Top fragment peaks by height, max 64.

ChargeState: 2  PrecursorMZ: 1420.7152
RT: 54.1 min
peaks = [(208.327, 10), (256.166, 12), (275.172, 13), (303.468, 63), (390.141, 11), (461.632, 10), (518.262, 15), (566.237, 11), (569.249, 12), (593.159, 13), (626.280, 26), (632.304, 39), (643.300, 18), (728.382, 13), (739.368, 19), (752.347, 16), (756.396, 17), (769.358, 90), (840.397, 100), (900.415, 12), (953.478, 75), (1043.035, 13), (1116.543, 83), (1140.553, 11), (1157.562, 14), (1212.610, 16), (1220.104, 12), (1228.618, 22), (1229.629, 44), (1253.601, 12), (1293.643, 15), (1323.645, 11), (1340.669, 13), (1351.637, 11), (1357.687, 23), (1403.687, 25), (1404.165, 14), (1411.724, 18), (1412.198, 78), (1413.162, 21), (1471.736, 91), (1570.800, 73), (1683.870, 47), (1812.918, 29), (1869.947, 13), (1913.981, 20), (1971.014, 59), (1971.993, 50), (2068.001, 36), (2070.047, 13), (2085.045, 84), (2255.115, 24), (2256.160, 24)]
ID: ALAENSGINGTEIVNQLYLAHNNEAGK (confidence 0.99)
Modified residues: none
Precursor error: +2.0 ppm
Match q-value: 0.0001
Source protein: T-complex protein 1 subunit theta (CCT8, Q7K3J0)
Measured neutral mass: 2839.416 Da
Stretches of unproven order: A1-A3, N5-S6, N23-E24, A25-K27
Peaks accounted for: 275.17 (y3), 518.26 (y5), 632.30 (y6), 769.36 (y7), 840.40 (y8), 953.48 (y9), 1116.54 (y10), 1229.63 (y11), 1357.69 (y12), 1471.74 (y13), 1570.80 (y14), 1683.87 (y15), 1812.92 (y16), 1913.98 (y17), 1971.01 (y18), 2085.05 (y19), 1043.04 (y19 2+), 2255.12 (y21), 1228.62 (y23 2+), 256.17 (b3), 643.30 (b7), 756.40 (b8), 1157.56 (b12), 752.35 (y7-NH3), 1212.61 (y11-NH3), 1340.67 (y12-NH3), 2068.00 (y19-NH3), 1220.10 (y23-NH3 2+), 569.25 (b6-NH3), 626.28 (b7-NH3), 739.37 (b8-NH3), 1253.60 (b13-NH3), 1869.95 (b18-H2O), 1411.72 (p-H2O 2+), 1412.20 (p-NH3 2+)

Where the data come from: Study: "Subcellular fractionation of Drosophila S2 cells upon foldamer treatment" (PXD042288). The material is from Drosophila melanogaster. Sample conditions: material: cultured cells; medium: Schneider's Drosophila medium; time: 48 h. Enzyme used for proteolysis: trypsin. Acquisition: HCD on Q Exactive HF.